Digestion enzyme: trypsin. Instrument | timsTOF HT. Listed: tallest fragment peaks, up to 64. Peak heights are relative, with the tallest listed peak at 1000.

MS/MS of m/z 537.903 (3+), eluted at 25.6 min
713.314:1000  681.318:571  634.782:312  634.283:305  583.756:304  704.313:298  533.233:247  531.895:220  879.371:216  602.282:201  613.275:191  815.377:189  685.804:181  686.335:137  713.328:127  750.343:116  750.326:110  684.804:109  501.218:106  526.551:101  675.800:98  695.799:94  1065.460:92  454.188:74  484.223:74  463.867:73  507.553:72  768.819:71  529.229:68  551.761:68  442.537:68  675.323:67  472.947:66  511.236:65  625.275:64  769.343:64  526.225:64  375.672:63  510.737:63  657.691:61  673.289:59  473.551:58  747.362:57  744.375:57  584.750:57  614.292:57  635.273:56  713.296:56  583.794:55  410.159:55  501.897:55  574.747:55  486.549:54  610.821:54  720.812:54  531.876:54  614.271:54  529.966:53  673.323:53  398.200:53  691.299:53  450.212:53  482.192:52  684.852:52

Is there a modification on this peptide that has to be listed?
Yes. Reportable: oxidation on M12.

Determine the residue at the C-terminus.
R (arginine).

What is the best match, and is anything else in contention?
GEGTTTWEHYQM(+15.99)R, 99%

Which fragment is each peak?
375.672 -> y5^2 | 450.212 -> y3 | 529.229 -> b6-18 | 531.895 -> p-18^3 | 533.233 -> y7^2 | 551.761 -> y8-64^2 | 574.747 -> y8-18^2 | 583.756 -> y8^2 | 602.282 -> y9-64^2 | 613.275 -> y4 | 625.275 -> y9-18^2 | 634.283 -> y9^2 | 634.782 -> y9^2 13C | 675.800 -> y10-18^2 | 681.318 -> y11-64^2 | 684.804 -> y10^2 | 686.335 -> y5-64 | 704.313 -> y11-18^2 | 713.314 -> y11^2 | 750.343 -> y5 | 815.377 -> y6-64 | 879.371 -> y6 | 1065.460 -> y7

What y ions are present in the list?
y3, y4, y5, y6, y7, y8, y9, y10 and y11.